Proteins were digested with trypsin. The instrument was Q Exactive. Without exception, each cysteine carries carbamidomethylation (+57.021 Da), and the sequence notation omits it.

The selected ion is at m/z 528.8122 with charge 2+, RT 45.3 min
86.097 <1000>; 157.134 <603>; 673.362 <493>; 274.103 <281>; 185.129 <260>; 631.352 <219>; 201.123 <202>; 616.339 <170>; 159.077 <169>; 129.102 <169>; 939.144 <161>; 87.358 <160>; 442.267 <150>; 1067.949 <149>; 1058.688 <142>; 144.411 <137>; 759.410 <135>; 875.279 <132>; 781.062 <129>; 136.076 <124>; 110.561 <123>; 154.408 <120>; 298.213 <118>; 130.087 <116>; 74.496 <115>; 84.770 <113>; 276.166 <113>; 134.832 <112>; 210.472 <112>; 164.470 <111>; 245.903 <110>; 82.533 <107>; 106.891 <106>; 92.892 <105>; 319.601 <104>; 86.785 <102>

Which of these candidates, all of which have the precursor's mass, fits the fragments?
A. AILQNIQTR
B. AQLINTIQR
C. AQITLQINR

Answer: A

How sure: 98%
Assigned peaks: {"86.10": "imm(L/I)", "157.13": "a2", "185.13": "b2", "276.17": "y2", "298.21": "b3", "631.35": "y5", "759.41": "y6"}